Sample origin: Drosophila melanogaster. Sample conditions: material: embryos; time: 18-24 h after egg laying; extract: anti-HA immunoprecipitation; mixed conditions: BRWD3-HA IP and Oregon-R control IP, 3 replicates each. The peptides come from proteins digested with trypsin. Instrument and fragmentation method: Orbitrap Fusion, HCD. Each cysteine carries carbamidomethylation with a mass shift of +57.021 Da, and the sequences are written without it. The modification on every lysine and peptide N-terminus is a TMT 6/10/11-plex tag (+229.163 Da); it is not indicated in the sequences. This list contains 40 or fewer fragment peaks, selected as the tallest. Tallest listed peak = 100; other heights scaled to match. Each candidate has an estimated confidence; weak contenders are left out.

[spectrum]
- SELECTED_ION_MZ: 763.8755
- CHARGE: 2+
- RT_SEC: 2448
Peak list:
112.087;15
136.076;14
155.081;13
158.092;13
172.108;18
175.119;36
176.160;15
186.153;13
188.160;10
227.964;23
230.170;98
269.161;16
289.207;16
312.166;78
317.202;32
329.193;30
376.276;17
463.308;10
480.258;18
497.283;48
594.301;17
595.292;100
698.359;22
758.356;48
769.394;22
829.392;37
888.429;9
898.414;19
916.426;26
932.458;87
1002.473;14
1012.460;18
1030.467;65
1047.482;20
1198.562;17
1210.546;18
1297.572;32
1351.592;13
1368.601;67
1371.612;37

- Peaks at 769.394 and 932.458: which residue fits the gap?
  Measured gap 163.064 versus residue mass 163.063: a match to tyrosine (Y).

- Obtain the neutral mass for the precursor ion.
  The calculation (m/z − 1.00728) × 2 returns 1525.736 Da.

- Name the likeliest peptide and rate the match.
  SYDYASNPAPGR (very high, 99%)

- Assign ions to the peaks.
  112.087 (R-NH3 immonium) | 136.076 (Y immonium) | 155.081 (internal-PG) | 158.092 (y_1-NH3) | 175.119 (y_1) | 230.170 (tag ion) | 289.207 (a_1) | 312.166 (y_3-NH3) | 317.202 (b_1) | 329.193 (y_3) | 497.283 (y_5) | 594.301 (y_6-NH3) | 595.292 (b_3) | 698.359 (y_7) | 758.356 (b_4) | 769.394 (y_8) | 829.392 (b_5) | 888.429 (a_6) | 898.414 (b_6-H2O) | 916.426 (b_6) | 932.458 (y_9) | 1002.473 (a_7) | 1012.460 (b_7-H2O) | 1030.467 (b_7) | 1047.482 (y_10) | 1198.562 (b_9) | 1210.546 (y_11)

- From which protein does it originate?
  Otefin (Ote, P20240), residues 274 to 285.

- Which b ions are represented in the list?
  b1, b3, b4, b5, b6, b7 and b9.

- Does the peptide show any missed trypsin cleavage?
  Missed sites: 0.

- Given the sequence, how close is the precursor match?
  Theoretical m/z 763.8755; mass error 0.0 ppm.